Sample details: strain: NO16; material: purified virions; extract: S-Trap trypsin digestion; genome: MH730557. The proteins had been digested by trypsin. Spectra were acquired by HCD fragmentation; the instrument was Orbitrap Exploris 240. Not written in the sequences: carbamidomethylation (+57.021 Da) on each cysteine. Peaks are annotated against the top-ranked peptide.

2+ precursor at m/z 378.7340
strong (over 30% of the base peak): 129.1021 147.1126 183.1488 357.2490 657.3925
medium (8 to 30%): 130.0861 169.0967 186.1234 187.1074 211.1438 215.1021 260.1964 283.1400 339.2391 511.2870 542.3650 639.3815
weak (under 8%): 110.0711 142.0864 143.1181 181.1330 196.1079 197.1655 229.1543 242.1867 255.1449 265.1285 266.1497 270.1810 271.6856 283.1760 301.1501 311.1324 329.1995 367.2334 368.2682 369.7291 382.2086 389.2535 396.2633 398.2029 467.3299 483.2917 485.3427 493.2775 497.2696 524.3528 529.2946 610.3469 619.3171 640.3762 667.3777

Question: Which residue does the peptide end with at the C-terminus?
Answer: Lysine, symbol K.

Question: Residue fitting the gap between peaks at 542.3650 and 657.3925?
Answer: The spacing comes out at 115.0275. That corresponds to aspartate (D), residue mass 115.0269.

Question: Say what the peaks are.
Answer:
y1-18: 129.1021
y1-17: 130.0861
y1: 147.1126
int PI-28: 183.1488
int GK: 186.1234
a2: 187.1074
int PI: 211.1438
b2: 215.1021
y2-18: 242.1867
y2: 260.1964
y5^2: 271.6856
int GKP: 283.1760
int DGK: 301.1501
y6^2: 329.1995
y3-18: 339.2391
y3: 357.2490
precursor-18^2: 369.7291
b4-18: 382.2086
int DGKP: 398.2029
y4-18: 467.3299
y4: 485.3427
b5: 497.2696
y5: 542.3650
y6-18: 639.3815
y6: 657.3925

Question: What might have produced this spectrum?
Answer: {"VDGKPIK": "99%"}